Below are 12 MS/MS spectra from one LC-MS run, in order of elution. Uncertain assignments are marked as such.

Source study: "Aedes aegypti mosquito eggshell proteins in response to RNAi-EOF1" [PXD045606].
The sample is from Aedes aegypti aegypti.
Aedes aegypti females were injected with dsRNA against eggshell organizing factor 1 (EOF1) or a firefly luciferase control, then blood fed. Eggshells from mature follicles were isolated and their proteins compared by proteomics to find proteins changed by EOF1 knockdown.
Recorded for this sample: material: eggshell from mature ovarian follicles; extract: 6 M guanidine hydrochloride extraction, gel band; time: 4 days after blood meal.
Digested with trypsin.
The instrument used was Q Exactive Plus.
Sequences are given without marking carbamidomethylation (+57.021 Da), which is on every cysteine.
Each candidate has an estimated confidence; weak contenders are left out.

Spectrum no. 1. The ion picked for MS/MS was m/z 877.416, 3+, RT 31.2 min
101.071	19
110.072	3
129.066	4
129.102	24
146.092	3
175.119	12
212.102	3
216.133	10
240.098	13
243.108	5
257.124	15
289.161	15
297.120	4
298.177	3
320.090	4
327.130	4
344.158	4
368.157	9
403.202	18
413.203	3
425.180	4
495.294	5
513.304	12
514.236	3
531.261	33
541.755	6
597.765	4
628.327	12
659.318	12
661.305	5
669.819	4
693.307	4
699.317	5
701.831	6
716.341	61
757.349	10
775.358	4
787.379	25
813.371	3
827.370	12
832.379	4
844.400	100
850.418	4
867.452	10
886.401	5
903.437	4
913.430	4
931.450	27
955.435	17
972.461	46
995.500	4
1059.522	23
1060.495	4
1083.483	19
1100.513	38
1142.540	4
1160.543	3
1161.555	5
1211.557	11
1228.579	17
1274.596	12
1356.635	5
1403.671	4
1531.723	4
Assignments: y1+ (175.119); y2+ (289.161); y3+ (403.202); y4+ (531.261); y5+ (659.318); y6+ (716.341); y7+ (787.379); y8+ (844.400); y9+ (972.461); y10+ (1100.513); y11+ (1228.579); y12+ (1356.635); b2+ (216.133); b5+ (513.304); b6+ (628.327); b7+ (775.358); b8+ (832.379); b9+ (931.450); b10+ (1059.522); b11+ (1160.543); b12+ (1274.596); b13++ (701.831); y4-NH3+ (514.236); y6-NH3+ (699.317); y8-NH3+ (827.370); y9-NH3+ (955.435); y10-NH3+ (1083.483); y11-NH3+ (1211.557); b5-H2O+ (495.294); b7-H2O+ (757.349); b9-CH4SO+ (867.452); b9-H2O+ (913.430); b11-H2O+ (1142.540); GA internal (129.066); NQ internal (243.108); QQ internal (257.124); PTV internal (298.177); DM(+15.99)G internal (320.090); QTN internal (344.158); PTVD internal (413.203); imm(Q) (101.071); b11+ isotope (1161.555)
Top candidate: KSPTVDM(+15.99)GVQTNQQQQGAGQQNNR (confidence 99%)
Formula: C103H172N38O41S
Bond coverage: 20 of 23
Neutral mass: 2629.226 Da

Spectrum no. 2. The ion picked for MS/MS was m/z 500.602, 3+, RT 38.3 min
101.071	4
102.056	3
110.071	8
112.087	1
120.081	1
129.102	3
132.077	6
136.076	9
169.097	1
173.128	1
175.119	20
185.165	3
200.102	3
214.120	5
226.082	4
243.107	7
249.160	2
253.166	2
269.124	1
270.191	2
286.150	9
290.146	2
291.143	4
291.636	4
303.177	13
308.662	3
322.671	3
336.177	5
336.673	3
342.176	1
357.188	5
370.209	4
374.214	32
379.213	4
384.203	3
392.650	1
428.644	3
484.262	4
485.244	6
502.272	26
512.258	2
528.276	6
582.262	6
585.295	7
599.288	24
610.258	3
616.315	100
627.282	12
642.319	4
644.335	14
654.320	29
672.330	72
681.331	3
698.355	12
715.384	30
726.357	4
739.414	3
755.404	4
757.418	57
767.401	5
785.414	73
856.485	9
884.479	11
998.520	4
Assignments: y1+ (175.119); y2+ (303.177); y3+ (374.214); y4+ (502.272); y5+ (616.315); y5++ (308.662); y6+ (715.384); b2+ (270.191); b4+ (528.276); b5+ (585.295); b6+ (672.330); b6++ (336.673); b7+ (785.414); b8+ (884.479); b9+ (998.520); y2-NH3+ (286.150); y3-NH3+ (357.188); y4-H2O+ (484.262); y4-NH3+ (485.244); y5-NH3+ (599.288); y6-NH3+ (698.355); b2-NH3+ (253.166); b6-H2O+ (654.320); b7-H2O+ (767.401); b7-H2O++ (384.203); a6+ (644.335); a7+ (757.418); a8+ (856.485); QA internal (200.102); VN internal (214.120); NQ internal (243.107); VNQ internal (342.176); imm(Q) (101.071); imm(E) (102.056); imm(R-NH3) (112.087)
Top candidate: LREEGSIVNQAQR (confidence 99%)
Formula: C61H106N22O22
Bond coverage: 10 of 12
Neutral mass: 1498.784 Da

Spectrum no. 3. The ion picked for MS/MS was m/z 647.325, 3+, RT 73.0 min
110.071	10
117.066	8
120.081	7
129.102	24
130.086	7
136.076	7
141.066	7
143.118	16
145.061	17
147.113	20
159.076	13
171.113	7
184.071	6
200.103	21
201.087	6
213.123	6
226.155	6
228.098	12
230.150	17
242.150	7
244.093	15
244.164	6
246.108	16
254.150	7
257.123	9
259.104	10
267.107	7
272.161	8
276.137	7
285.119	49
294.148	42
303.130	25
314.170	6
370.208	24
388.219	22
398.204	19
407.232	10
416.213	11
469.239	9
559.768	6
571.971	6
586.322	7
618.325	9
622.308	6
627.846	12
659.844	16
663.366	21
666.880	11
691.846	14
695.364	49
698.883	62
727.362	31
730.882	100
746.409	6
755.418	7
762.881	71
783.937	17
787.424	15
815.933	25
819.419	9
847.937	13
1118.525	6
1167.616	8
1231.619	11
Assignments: y1+ (147.113); y2+ (294.148); b2+ (242.150); y1-H2O+ (129.102); y1-NH3+ (130.086); y2-CH4SO+ (230.150); y2-H2O+ (276.137); imm(Y) (136.076)
Top candidate: LQVAM(+15.99)AEIPYIWSQM(+15.99)K (confidence 45%)
Neutral mass: 1938.953 Da

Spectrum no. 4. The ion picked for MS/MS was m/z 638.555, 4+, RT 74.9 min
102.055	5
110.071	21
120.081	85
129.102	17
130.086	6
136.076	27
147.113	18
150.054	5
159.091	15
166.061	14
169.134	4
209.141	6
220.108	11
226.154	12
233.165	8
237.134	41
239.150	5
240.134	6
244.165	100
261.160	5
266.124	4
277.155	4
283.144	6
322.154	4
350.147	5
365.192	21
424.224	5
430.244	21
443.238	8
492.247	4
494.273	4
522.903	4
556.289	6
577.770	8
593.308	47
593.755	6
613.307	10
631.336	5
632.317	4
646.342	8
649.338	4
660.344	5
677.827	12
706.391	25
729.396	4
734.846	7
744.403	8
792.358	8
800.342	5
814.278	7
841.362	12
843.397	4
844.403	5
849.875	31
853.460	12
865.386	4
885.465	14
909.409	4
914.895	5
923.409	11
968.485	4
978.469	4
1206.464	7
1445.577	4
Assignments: y1+ (147.113); y2+ (244.165); y3+ (430.244); y4+ (593.308); y5+ (706.391); y6+ (853.460); y7+ (968.485); b2+ (237.134); b3+ (365.192); b8+ (885.465); b8++ (443.238); b10++ (556.289); b11++ (613.307); b12++ (677.827); b13++ (734.846); b14++ (792.358); b15++ (849.875); b16++ (923.409); y1-H2O+ (129.102); y1-NH3+ (130.086); y2-H2O+ (226.154); b15-NH3++ (841.362); b16-NH3++ (914.895); a2+ (209.141); FI-CO internal (233.165); FI internal (261.160); HQ internal (266.124); IY internal (277.155); YW-CO internal (322.154); YW internal (350.147); FIY internal (424.224); imm(E) (102.055); imm(H) (110.071); imm(F) (120.081); imm(Y) (136.076); imm(W) (159.091)
Top candidate: VHQKPTGHPENENDDFIYWPK (confidence 99%)
Formula: C116H163N31O35
Bond coverage: 14 of 20
Neutral mass: 2550.191 Da

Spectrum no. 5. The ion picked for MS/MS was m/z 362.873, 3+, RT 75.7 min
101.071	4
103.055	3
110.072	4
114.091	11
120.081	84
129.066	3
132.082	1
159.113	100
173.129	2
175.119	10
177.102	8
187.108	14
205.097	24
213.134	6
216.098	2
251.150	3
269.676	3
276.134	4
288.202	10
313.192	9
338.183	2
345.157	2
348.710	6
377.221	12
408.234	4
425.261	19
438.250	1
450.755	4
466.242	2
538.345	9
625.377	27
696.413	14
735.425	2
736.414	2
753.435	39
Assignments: y1+ (175.119); y2+ (288.202); y3+ (425.261); y3++ (213.134); y4+ (538.345); y4++ (269.676); y5+ (625.377); y5++ (313.192); y6+ (696.413); y6++ (348.710); y7+ (753.435); y7++ (377.221); y8++ (450.755); b2+ (187.108); y3-NH3+ (408.234); y7-H2O+ (735.425); y7-NH3+ (736.414); a2+ (159.113); GA-CO internal (101.071); GA internal (129.066); FG-CO internal (177.102); FG internal (205.097); GAS internal (216.098); LH internal (251.150); FGA internal (276.134); SLH internal (338.183); imm(H) (110.072); imm(F) (120.081)
Top candidate: SVFGASLHIR (confidence 99%)
Formula: C49H79N15O13
Bond coverage: 8 of 9
Neutral mass: 1085.597 Da

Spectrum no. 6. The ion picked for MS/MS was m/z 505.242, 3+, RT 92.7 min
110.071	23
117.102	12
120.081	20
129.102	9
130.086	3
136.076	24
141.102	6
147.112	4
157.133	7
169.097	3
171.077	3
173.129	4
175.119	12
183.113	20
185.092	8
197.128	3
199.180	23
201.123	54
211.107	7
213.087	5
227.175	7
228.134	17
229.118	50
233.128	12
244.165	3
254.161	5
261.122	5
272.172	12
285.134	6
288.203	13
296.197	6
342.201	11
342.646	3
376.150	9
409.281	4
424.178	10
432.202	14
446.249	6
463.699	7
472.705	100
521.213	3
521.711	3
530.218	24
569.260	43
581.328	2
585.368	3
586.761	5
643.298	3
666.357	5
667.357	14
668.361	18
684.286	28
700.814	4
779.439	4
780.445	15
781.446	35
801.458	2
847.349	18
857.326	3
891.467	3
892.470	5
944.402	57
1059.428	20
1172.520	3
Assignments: y1+ (175.119); y2+ (272.172); y3+ (432.202); y4+ (569.260); y4++ (285.134); y5+ (684.286); y5++ (342.646); y6+ (847.349); y6++ (424.178); y7+ (944.402); y7++ (472.705); y8+ (1059.428); y8++ (530.218); y9+ (1172.520); y9++ (586.761); y10++ (643.298); y11++ (700.814); b2+ (229.118); b3+ (342.201); y2-H2O+ (254.161); y7-H2O++ (463.699); y8-H2O++ (521.213); b2-H2O+ (211.107); a2+ (201.123); DP-CO internal (185.092); LI-CO internal (199.180); DP internal (213.087); LI internal (227.175); PY-CO internal (233.128); PY internal (261.122); DPY internal (376.150); imm(H) (110.071); imm(Y) (136.076); y8-H2O++ isotope (521.711)
Top candidate: LDLIDPYDHCPR (confidence 99%)
Formula: C66H100N18O21S
Bond coverage: 11 of 11
From protein: AAEL009599-PA (AaeL_AAEL009599, A0A1S4FMX8)
Residues: 100-111
Neutral mass: 1512.704 Da

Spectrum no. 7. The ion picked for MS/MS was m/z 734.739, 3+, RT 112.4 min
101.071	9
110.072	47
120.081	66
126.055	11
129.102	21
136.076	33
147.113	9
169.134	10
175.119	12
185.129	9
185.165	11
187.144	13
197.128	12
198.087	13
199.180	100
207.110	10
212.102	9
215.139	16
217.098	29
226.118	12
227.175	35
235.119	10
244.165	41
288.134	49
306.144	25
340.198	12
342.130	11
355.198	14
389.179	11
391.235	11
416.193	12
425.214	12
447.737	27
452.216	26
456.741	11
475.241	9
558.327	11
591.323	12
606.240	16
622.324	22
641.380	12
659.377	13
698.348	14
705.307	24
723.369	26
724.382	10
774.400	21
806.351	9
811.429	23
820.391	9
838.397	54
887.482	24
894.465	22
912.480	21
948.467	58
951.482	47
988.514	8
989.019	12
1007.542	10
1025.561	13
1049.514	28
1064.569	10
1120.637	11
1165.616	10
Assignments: y1+ (147.113); y4+ (452.216); y6+ (622.324); y7+ (723.369); y8+ (838.397); y9+ (951.482); y10+ (1064.569); y11+ (1165.616); y19++ (988.514); b2+ (227.175); y1-H2O+ (129.102); y6-CH4SO+ (558.327); y7-CH4SO+ (659.377); y8-CH4SO+ (774.400); y8-H2O+ (820.391); y9-CH4SO+ (887.482); b11-H2O+ (1120.637); a2+ (199.180); PNK internal (340.198); y19++ isotope (989.019)
Top candidate: LIPNKEAGTLTIIDTGIGM(+15.99)TK (confidence 90%)
Formula: C96H168N24O32S
Bond coverage: 9 of 20
Neutral mass: 2201.195 Da

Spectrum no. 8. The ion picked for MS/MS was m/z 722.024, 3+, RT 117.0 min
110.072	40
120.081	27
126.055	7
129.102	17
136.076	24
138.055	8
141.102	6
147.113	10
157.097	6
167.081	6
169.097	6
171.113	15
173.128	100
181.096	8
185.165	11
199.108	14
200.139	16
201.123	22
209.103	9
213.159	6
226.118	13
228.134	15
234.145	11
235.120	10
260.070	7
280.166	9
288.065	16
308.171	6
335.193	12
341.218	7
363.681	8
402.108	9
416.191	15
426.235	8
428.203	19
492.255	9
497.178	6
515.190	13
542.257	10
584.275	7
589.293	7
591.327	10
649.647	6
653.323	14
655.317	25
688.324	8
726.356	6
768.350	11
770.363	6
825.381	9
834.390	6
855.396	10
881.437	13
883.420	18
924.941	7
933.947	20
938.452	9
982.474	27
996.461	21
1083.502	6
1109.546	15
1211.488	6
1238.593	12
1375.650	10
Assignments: y1+ (147.113); y2+ (234.145); y3+ (335.193); y6+ (653.323); y7+ (768.350); y8+ (881.437); y9+ (996.461); y10+ (1109.546); y11+ (1238.593); y12+ (1375.650); y12++ (688.324); y15++ (883.420); y16++ (933.947); y17++ (982.474); y17+++ (655.317); b2+ (201.123); y1-H2O+ (129.102); y14-NH3++ (825.381); y16-H2O++ (924.941); b3-H2O+ (280.166); a2+ (173.128); PT-CO internal (171.113); PT-H2O internal (181.096); PT internal (199.108); VQ-CO internal (200.139); VQ internal (228.134); PTVQ internal (426.235); PTVQYH internal (726.356); imm(H) (110.072); imm(F) (120.081); imm(Y) (136.076)
Top candidate: SLPTVQYHEIDLDNGFTSK (confidence 99%)
Formula: C96H146N24O33
Bond coverage: 13 of 18
Neutral mass: 2163.050 Da

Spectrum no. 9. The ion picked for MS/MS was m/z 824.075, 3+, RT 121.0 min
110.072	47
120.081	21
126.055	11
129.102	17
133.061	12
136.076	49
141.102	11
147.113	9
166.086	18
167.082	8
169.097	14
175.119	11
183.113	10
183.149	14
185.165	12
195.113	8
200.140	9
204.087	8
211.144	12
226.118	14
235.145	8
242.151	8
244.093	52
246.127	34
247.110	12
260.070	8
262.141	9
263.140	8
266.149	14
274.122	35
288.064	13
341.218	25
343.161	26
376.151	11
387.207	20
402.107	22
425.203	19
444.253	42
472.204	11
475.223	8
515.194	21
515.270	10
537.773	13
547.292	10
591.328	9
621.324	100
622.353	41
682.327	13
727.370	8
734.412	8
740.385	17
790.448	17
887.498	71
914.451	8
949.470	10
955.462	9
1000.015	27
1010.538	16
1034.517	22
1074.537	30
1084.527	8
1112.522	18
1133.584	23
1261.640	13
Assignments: y1+ (147.113); y3+ (341.218); y6+ (622.353); y8+ (790.448); y9+ (887.498); y9++ (444.253); y20++ (1000.015); b2+ (244.093); b3+ (343.161); b4+ (472.204); y1-H2O+ (129.102); PPA internal (266.149); imm(Y) (136.076)
Top candidate: DQVEPPSPDTSPLGYPPAPPSPPK (confidence 90%)
Formula: C112H168N26O37
Bond coverage: 8 of 23
Neutral mass: 2469.203 Da
Probably mixed in: CLLQVDNAIPVYDK, charge 2, m/z 824.42; its peaks: y2+ (262.141); b2+ (274.122); b3+ (387.207); y3+ (425.203); y5+ (621.324); y6+ (734.412); y9+ (1034.517); y10+ (1133.584); y11+ (1261.640)

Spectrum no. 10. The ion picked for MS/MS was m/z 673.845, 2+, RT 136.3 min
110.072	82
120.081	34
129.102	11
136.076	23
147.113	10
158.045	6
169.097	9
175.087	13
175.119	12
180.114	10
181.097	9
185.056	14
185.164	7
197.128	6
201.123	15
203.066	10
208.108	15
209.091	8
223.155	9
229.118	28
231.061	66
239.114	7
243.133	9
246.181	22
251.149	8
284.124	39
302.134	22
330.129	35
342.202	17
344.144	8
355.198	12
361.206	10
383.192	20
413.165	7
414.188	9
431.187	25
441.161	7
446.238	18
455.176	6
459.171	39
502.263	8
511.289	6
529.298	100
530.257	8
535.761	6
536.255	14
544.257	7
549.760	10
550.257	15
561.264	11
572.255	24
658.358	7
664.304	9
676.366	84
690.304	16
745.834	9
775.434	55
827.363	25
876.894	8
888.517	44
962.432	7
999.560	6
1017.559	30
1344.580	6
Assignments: y1+ (147.113); y2+ (246.181); y3+ (361.206); y5+ (529.298); y6+ (676.366); y7+ (775.434); y8+ (888.517); y9+ (1017.559); b2+ (231.061); b3+ (330.129); b4+ (459.171); b5+ (572.255); y1-H2O+ (129.102); y5-H2O+ (511.289); y6-H2O+ (658.358); b4-H2O+ (441.161); a2+ (203.066); a3+ (302.134); a5+ (544.257); PA internal (169.097); VE-CO internal (201.123); VE internal (229.118); EL internal (243.133); PAD internal (284.124); VEL internal (342.202); DVE internal (344.144); PADV internal (383.192); imm(F) (120.081)
Top candidate: DDVELVFPADVK (confidence 99%)
Formula: C61H95N13O21
Bond coverage: 9 of 11
Neutral mass: 1345.675 Da

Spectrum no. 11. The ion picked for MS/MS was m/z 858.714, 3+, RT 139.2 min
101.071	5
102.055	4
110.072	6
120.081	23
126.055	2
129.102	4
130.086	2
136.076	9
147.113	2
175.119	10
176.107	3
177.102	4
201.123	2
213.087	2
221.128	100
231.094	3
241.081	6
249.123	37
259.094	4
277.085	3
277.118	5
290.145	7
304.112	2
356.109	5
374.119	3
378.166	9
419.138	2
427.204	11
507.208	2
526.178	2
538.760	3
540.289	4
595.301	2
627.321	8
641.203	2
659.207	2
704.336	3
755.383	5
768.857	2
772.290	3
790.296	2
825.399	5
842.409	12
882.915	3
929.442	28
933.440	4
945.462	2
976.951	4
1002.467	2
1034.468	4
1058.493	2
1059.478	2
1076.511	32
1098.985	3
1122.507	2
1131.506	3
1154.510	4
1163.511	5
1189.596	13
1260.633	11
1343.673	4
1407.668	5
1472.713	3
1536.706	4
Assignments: y1+ (175.119); y2+ (290.145); y3+ (427.204); y4+ (540.289); y5+ (627.321); y6+ (755.383); y7+ (842.409); y8+ (929.442); y9+ (1076.511); y9++ (538.760); y10+ (1189.596); y10++ (595.301); y11+ (1260.633); y12+ (1407.668); y12++ (704.336); y13+ (1536.706); y13++ (768.857); y14++ (825.399); y15++ (882.915); y16++ (933.440); y17++ (976.951); y18++ (1034.468); y19++ (1098.985); y20++ (1163.511); b2+ (249.123); b3+ (378.166); b4+ (507.208); y9-H2O+ (1058.493); y9-NH3+ (1059.478); y12-CH4SO+ (1343.673); y13-CH4SO+ (1472.713); y18-CH4SO++ (1002.467); y20-CH4SO++ (1131.506); y20-H2O++ (1154.510); a2+ (221.128); SL internal (201.123); EE-H2O internal (241.081); EE internal (259.094); EM(+15.99) internal (277.085); FE internal (277.118); DST internal (304.112); EED-H2O internal (356.109); EED internal (374.119); DSTD internal (419.138); imm(Q) (101.071); imm(E) (102.055); imm(H) (110.072); imm(F) (120.081)
Top candidate: TFEEDSTDLEM(+15.99)ALFSSQSLHDR (confidence 99%)
Formula: C108H164N28O43S
Bond coverage: 20 of 21
From protein: AAEL008829-PA (AaeL_AAEL008829, A0A1S4FKP5)
Residues: 1932-1953
Neutral mass: 2573.120 Da

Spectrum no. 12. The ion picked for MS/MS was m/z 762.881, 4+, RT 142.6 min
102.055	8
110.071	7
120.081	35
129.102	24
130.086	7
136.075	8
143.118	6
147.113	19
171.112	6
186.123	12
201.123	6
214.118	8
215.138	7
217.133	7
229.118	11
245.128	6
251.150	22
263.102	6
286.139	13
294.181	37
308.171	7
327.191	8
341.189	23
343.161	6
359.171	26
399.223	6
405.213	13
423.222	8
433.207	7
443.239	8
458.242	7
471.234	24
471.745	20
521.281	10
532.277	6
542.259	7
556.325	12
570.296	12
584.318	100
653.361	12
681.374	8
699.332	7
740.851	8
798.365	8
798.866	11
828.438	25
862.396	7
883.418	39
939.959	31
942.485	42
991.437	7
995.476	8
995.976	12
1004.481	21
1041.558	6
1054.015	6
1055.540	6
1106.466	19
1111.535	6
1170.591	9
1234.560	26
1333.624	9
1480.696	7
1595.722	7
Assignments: y1+ (147.113); y2+ (294.181); y3+ (423.222); y4+ (570.296); y5+ (699.332); y6+ (862.396); y7+ (991.437); y8+ (1106.466); y9+ (1234.560); y10+ (1333.624); y11+ (1480.696); y11++ (740.851); y12+ (1595.722); y12++ (798.365); y14++ (883.418); y15++ (939.959); y16++ (1004.481); y17++ (1054.015); b2+ (251.150); b3+ (308.171); b4+ (471.234); b5+ (584.318); b6+ (681.374); b6++ (341.189); b7+ (828.438); b8+ (942.485); b8++ (471.745); b9+ (1041.558); b9++ (521.281); b10+ (1170.591); y1-H2O+ (129.102); y1-NH3+ (130.086); y3-H2O+ (405.213); y16-H2O++ (995.476); y16-NH3++ (995.976); a4+ (443.239); a5+ (556.325); LG-CO internal (143.118); LG internal (171.112); NV-CO internal (186.123); VE-CO internal (201.123); NV internal (214.118); PF-CO internal (217.133); VE internal (229.118); PF internal (245.128); DF internal (263.102); GLD internal (286.139); NVE internal (343.161); PFN internal (359.171); VELG internal (399.223); GLDF internal (433.207); PFNV internal (458.242); imm(E) (102.055); imm(H) (110.071); imm(F) (120.081); imm(Y) (136.075); y12++ isotope (798.866)
Top candidate: LHGYLPFNVELGLDFVKDEYEFEFK (confidence 99%)
Formula: C147H206N30O41
Bond coverage: 22 of 24
Neutral mass: 3047.495 Da